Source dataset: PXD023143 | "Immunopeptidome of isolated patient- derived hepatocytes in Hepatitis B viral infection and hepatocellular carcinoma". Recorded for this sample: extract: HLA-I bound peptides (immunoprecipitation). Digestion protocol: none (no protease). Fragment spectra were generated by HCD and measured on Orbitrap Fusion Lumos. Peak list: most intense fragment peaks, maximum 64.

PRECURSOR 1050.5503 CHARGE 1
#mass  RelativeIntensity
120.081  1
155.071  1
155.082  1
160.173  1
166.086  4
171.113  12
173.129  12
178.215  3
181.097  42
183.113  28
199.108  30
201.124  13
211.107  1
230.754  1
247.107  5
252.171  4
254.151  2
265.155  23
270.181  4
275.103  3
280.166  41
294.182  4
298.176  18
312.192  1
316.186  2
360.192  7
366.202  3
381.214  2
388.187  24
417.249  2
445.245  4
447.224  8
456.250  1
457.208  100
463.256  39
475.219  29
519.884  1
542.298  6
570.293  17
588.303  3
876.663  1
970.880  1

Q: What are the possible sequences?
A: [-17.0265]-QYLSLPTVF
Conf.: 99%
Runners-up: -

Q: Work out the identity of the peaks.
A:
457.21: b4-H2O
181.10: internal-PT-H2O
280.17: internal-SLP-H2O
463.26: y4
199.11: internal-PT
475.22: b4
183.11: internal-LS-H2O
388.19: b3
265.16: y2
298.18: internal-SLP
570.29: b5-H2O
201.12: internal-LS
171.11: internal-PT-CO
173.13: internal-LS-CO
447.22: a4
360.19: a3
247.11: a2
166.09: y1
445.25: y4-H2O
294.18: internal-LPT-H2O
275.10: b2
588.30: b5
366.20: y3
312.19: internal-LPT
120.08: immonium F

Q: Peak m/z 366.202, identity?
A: Ion: y3. m/z: 366.202. Corresponds to the last 3 residues (TVF), charge 1+.

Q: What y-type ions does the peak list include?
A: y1, y2, y3 and y4.

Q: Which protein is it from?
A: UDP-glucuronosyltransferase 1A1 (UGT1A1, P22309), residues 162 to 170.